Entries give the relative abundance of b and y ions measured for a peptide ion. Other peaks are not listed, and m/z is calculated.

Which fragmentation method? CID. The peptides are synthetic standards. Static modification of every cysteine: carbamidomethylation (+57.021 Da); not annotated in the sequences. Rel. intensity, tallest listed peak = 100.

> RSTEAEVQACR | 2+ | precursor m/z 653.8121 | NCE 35
244.140 2 b2
273.138 1 b5++
317.160 4 y5++
335.150 6 y2
337.659 1 b6++
345.188 5 b3
387.193 3 b7++
406.187 13 y3
417.200 1 y7++
451.222 3 b8++
474.231 53 b4
486.741 2 b9++
534.245 12 y4
545.268 14 b5
575.761 1 y10++
633.314 85 y5
674.310 89 b6
762.356 13 y6
773.379 43 b7
833.393 100 y7
901.437 51 b8
962.436 13 y8
972.474 45 b9
1063.484 26 y9
1132.505 32 b10
1150.516 65 y10

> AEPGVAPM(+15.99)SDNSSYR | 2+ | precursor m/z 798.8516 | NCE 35
298.140 1 b3
338.182 1 y2
355.161 1 b4
425.214 1 y3
454.230 2 b5
488.195 1 y8++
512.246 1 y4
525.267 4 b6
536.722 1 y9++
572.240 1 y10++
621.775 1 y11++
622.320 1 b7
626.289 1 y5
650.285 1 y12++
698.812 100 y13++
741.316 1 y6
763.333 1 y14++
769.355 1 b8
828.348 1 y7
856.387 1 b9
971.414 1 b10
975.384 1 y8
1072.436 15 y9
1085.457 1 b11
1143.474 8 y10
1172.489 1 b12
1242.542 1 y11
1259.521 1 b13
1299.563 1 y12
1396.616 1 y13
1422.584 1 b14

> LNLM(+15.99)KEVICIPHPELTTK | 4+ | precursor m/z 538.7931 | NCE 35
175.108 2 y3++
228.134 7 b2
248.160 1 y2
275.820 1 y7+++
296.171 2 y5++
308.171 1 y8+++
341.218 5 b3
344.697 6 y6++
345.866 2 y9+++
349.208 1 y3
373.199 6 b6++
399.210 5 y10+++
413.227 2 y7++
422.733 14 b7++
436.904 23 y11+++
461.753 18 y8++
462.292 18 y4
479.276 7 b8++
488.254 7 b4
512.941 14 y13+++
521.279 23 b13+++
559.291 5 b9++
591.335 2 y5
598.311 85 y10++
616.349 9 b5
635.671 16 b16+++
642.346 100 y16+++
654.853 68 y11++
664.359 2 b11++
669.353 11 b17+++
688.388 8 y6
704.387 23 y12++
732.889 7 b12++
745.391 6 b6
768.908 2 y13++
781.415 1 b13++
825.446 1 y7
832.956 1 y14++
844.460 10 b7
902.478 1 b15++
906.473 1 y15++
922.499 10 y8
953.002 1 b16++
957.544 1 b8
963.015 1 y16++
1003.526 1 b17++
1035.583 1 y9
1117.574 1 b9
1195.614 1 y10
1230.658 1 b10
1327.711 1 b11

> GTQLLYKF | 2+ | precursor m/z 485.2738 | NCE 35
159.076 2 b2
166.086 54 y1
287.135 6 b3
294.181 23 y2
342.210 1 y5++
400.219 28 b4
402.734 54 b7++
406.239 20 y6++
457.245 36 y3
513.303 52 b5
570.329 17 y4
676.366 75 b6
683.413 14 y5
804.461 100 b7
811.471 7 y6

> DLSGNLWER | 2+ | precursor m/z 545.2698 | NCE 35
175.119 3 y1
229.118 22 b2
304.162 10 y2
316.150 8 b3
359.188 1 y5++
373.172 1 b4
431.214 22 y7++
487.215 6 b5
490.241 28 y3
600.299 11 b6
603.325 10 y4
717.368 7 y5
774.389 25 y6
786.378 4 b7
861.421 100 y7
915.421 4 b8
974.505 1 y8

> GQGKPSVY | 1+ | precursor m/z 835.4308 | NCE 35
243.109 1 b3
281.150 1 y2
371.204 7 b4
465.234 22 y4
468.257 3 b5
555.289 7 b6
593.329 4 y5
650.351 21 y6
654.357 100 b7

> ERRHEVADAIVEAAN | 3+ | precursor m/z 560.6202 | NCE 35
204.098 2 y2
275.135 1 y3
286.151 1 b2
290.159 1 b4++
354.680 1 b5++
404.178 3 y4
404.215 3 b6++
439.733 1 b7++
442.252 1 b3
497.247 1 b8++
503.246 2 y5
532.765 1 b9++
579.311 1 b4
589.307 5 b10++
616.330 1 y6
638.841 11 b11++
687.367 1 y7
697.855 1 y13++
703.363 15 b12++
708.354 1 b5
738.881 25 b13++
774.400 100 b14++
802.394 1 y8
807.422 1 b6
873.431 1 y9
878.459 1 b7
972.500 1 y10
993.486 1 b8

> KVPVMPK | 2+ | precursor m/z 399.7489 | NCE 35
147.113 1 y1
212.650 1 b4++
228.171 11 b2
244.166 5 y2
286.167 5 y5++
325.223 1 b3
326.696 1 b6++
335.701 1 y6++
375.206 1 y3
424.292 1 b4
474.274 1 y4
555.332 3 b5
571.327 100 y5
652.385 1 b6
670.396 21 y6

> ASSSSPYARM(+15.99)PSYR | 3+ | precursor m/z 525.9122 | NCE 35
159.076 5 b2
169.595 1 y2++
175.119 1 y1
213.111 1 y3++
246.108 2 b3
333.140 2 b4
335.155 1 y5++
338.182 1 y2
413.205 3 y6++
420.173 7 b5
425.214 1 y3
448.724 1 y7++
454.217 1 b9++
517.225 10 b6
522.267 1 y4
530.256 1 y8++
576.261 1 b11++
578.782 90 y9++
619.777 1 b12++
622.298 25 y10++
665.814 25 y11++
669.302 2 y5
680.289 1 b7
701.309 3 b13++
709.330 100 y12++
751.326 1 b8
752.846 11 y13++
825.404 1 y6
896.441 1 y7
907.427 1 b9
1054.462 1 b10
1059.504 1 y8

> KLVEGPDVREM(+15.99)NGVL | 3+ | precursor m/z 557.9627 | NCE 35
171.131 1 b3++
231.170 1 y2
242.186 1 b2
264.163 1 b5++
288.192 1 y3
341.255 1 b3
370.203 1 b7++
402.235 1 y4
417.711 1 y7++
419.737 1 b8++
467.245 1 y8++
470.297 1 b4
497.788 2 b9++
527.319 1 b5
549.270 2 y5
562.309 1 b10++
573.285 1 y10++
601.795 1 y11++
624.372 1 b6
635.827 3 b11++
666.317 1 y12++
678.313 1 y6
692.848 2 b12++
715.851 1 y13++
721.359 16 b13++
739.398 1 b7
770.893 100 b14++
834.414 1 y7
838.467 1 b8
933.482 1 y8
994.568 1 b9

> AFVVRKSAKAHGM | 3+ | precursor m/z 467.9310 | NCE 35
150.058 1 y1
207.080 3 y2
208.092 1 y4++
219.113 12 b2
272.139 1 y5++
287.179 1 b5++
307.658 1 y6++
318.181 3 b3
344.139 2 y3
351.174 7 y7++
351.227 7 b6++
394.742 2 b7++
415.176 3 y4
415.221 3 y8++
417.250 1 b4
430.261 2 b8++
493.272 4 y9++
494.309 2 b9++
529.827 2 b10++
542.806 26 y10++
543.271 21 y5
573.351 1 b5
592.340 100 y11++
598.357 30 b11++
614.308 6 y6
626.867 11 b12++
665.874 18 y12++
701.340 9 y7
701.446 9 b6
788.478 1 b7
829.435 1 y8
859.515 1 b8
987.610 1 b9
1058.647 1 b10

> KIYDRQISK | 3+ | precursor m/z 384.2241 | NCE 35
147.113 3 y1
174.118 1 y3++
234.145 2 y2
242.186 1 b2
316.198 15 y5++
338.692 1 b5++
347.229 1 y3
402.722 1 b6++
405.250 1 b3
455.243 61 y7++
459.264 3 b7++
475.287 1 y4
511.785 100 y8++
520.277 1 b4
631.389 1 y5
676.378 1 b5
746.416 1 y6
804.436 1 b6
909.479 1 y7